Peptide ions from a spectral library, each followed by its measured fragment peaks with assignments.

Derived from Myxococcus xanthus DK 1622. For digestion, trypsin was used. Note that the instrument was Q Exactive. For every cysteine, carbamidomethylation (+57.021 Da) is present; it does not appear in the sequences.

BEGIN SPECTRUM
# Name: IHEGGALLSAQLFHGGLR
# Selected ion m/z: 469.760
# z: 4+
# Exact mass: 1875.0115
129.103   123
131.082   249 int SA-CO
157.134   150
159.077   207 int SA
166.061   104
173.128   101 int LS-CO
175.119   276 y1
197.128   107
200.103   179 int AQ
201.123   87 int LS
233.165   84
234.124   130
251.150   299 b2
267.109   115 int HE
270.156   182 y5++
287.135   326 int SAQ
343.690   101 y6++
345.224   78 y3
380.192   122 b3
400.224   205
402.246   494 y4
410.208   103
452.188   179
455.256   186
455.750   321 y8-NH3++
464.261   132 y8++
494.232   107 b5
499.781   199 y9++
537.278   280 a6
539.305   581 y5
543.296   557 y10++
565.272   999 b6
599.840   134 y11++
620.357   121
650.362   158 a7
678.357   661 b7
686.373   720 y6
733.941   77
799.456   453 y7
927.512   123 y8
END SPECTRUM
ID confidence: confident

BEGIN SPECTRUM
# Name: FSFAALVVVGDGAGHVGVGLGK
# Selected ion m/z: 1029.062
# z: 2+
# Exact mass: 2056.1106
204.134   141 y2
263.140   120
290.150   137 int FAA
306.144   174 int SFA
352.190   145
359.171   326
364.165   154 b3-H2O
374.240   226 y4
377.182   261 int SFAA
453.213   114 b4
472.255   401
479.231   140
490.265   213
496.253   143 a5
506.237   153 b5-H2O
524.249   225 b5
530.331   382 y6
571.324   265
578.302   118
589.333   149
592.315   114
619.324   192 b6-H2O
623.315   118
629.397   246 y7
637.333   378 b6
691.377   116
693.326   142
736.403   282 b7
750.354   130
766.456   122 y8
823.477   186 y9
835.468   169 b8
849.419   114
951.536   534 y11
1066.567   170 y12
1123.584   999 y13
1222.654   798 y14
1321.720   932 y15
1420.788   536 y16
1533.874   302 y17
END SPECTRUM
ID confidence: confident

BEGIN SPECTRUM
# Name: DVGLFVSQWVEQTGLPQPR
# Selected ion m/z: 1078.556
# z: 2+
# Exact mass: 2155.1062
175.119   196 y1
257.186   156
272.124   192 b3
356.750   147
375.228   275
401.214   644
462.257   155
472.250   296
497.282   943 y4
605.283   278
638.279   593
667.387   175 y6
676.341   929
709.319   742
727.324   999
752.351   211
768.435   205 y7
789.414   222
918.463   182
927.952   541
1025.535   254 y9
1066.486   281
1103.542   305
1124.617   264
1311.693   173
1365.645   470
1525.783   649 y13
1624.850   231 y14
END SPECTRUM
ID confidence: confident

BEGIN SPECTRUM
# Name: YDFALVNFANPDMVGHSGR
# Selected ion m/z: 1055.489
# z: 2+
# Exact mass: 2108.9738
156.077   244
175.119   247 y1
187.108   216
215.103   767
314.171   603
319.172   139 y3
327.166   93
332.197   142 int FAL
334.140   195 int DFA
426.165   332 b3
428.214   95
447.225   175 int DFAL
497.205   372 b4
513.252   235 y5
582.296   161 a5
601.295   96
610.287   206 b5
729.391   171
743.362   277 y7
955.442   773 y9
958.499   185
998.521   246
1023.022   157
1028.559   92
1033.025   303
1069.480   364 y10
1140.520   489 y11
1287.599   406 y12
1350.680   175
1401.631   999 y13
1420.719   94
1421.723   169
1500.700   561 y14
1528.757   156
1529.756   236
1534.799   164
1613.780   146 y15
1614.761   160
1631.762   197
1632.766   370
END SPECTRUM
ID confidence: fairly confident

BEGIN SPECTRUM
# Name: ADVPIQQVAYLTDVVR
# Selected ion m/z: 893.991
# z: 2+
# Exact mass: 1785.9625
129.103   137
136.076   216 Imm-Y
175.119   421 y1
183.149   652 int PI-CO
187.071   128 b2
201.124   155
211.144   388 int PI
229.118   216
257.124   156 int QQ
263.141   287
298.177   118
334.176   148 int VAY
339.203   588 int PIQ
352.188   267
373.256   196 y3
383.193   185 b4
397.248   146
457.231   124
467.262   334 int PIQQ
488.285   118 y4
544.316   120
566.334   236 int PIQQV
589.333   254 y5
637.355   323 y11-H2O++
702.415   311 y6
751.420   337 y13++
752.411   147
865.477   476 y7
936.515   999 y8
1001.508   124
1035.584   634 y9
1130.547   138
1131.599   127
1132.617   196
1163.641   579 y10
1231.688   120
1274.677   146 y11-NH3
1291.700   417 y11
1404.787   138 y12
1501.833   291 y13
END SPECTRUM
ID confidence: confident

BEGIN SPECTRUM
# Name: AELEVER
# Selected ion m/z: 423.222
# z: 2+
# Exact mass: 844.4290
66.624   97
66.628   110
70.066   314
72.082   520 Imm-V
84.045   103 Imm-E-H2O
84.082   52
86.097   999 Imm-L/I
101.072   60
102.055   413 Imm-E
110.071   133
120.081   176
129.102   80
133.043   88
136.076   138
141.066   51
155.081   206
157.134   58
159.076   67
173.092   864 a2
175.119   428 y1
183.113   66
187.108   281
197.128   78
201.087   606 b2
215.139   146 int EL-CO
232.111   59
243.134   126 int EL
272.172   121
304.162   108 y2
364.223   78
366.193   55
373.220   149
403.230   307 y3
472.290   86
473.290   89
514.264   66 y4-H2O
515.305   54
532.273   390 y4
632.315   134
645.356   681 y5
END SPECTRUM
ID confidence: confident